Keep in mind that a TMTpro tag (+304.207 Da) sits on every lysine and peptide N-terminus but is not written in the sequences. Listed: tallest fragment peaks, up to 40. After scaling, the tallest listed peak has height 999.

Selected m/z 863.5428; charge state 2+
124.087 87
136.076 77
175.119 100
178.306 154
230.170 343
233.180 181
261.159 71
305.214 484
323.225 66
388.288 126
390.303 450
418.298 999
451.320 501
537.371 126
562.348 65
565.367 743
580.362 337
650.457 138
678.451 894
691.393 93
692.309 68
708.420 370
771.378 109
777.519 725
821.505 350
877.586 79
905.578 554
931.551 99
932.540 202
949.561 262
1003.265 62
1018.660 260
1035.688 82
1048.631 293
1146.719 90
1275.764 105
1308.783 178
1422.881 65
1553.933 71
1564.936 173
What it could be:
  LFLVQLQEK - very strong
Mods: only the fixed ones | Calculated mass: 1725.0686 Da | Error: +1.4 ppm | Explained intensity: 83% | Backbone bonds with an ion: 8 of 8 | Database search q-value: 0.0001 | Protein: Cleavage and polyadenylation specificity factor subunit 5 (Nudt21, Q9CQF3) | Location: 174-182 | Organism: Mus musculus | Precursor neutral mass: 1725.071 Da
Annotated peaks:
* 261.159 = int(FL)
* 305.214 = whole tag
* 390.303 = a(1)
* 418.298 = b(1)
* 451.320 = y(1)
* 537.371 = a(2)
* 562.348 = y(2)-18
* 565.367 = b(2)
* 580.362 = y(2)
* 650.457 = a(3)
* 678.451 = b(3)
* 691.393 = y(3)-17
* 708.420 = y(3)
* 777.519 = b(4)
* 821.505 = y(4)
* 877.586 = a(5)
* 905.578 = b(5)
* 931.551 = y(5)-18
* 932.540 = y(5)-17
* 949.561 = y(5)
* 1018.660 = b(6)
* 1048.631 = y(6)
* 1146.719 = b(7)
* 1275.764 = b(8)
* 1308.783 = y(8)

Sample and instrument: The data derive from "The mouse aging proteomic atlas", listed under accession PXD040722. The analysed material came from Mus musculus. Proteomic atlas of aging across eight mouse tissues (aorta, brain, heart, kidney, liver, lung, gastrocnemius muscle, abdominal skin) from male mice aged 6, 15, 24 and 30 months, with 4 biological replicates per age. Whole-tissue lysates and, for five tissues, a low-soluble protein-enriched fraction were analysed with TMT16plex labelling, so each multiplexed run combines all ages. The proteins were cleaved with trypsin. Tandem mass spectra were obtained on Orbitrap Fusion Lumos.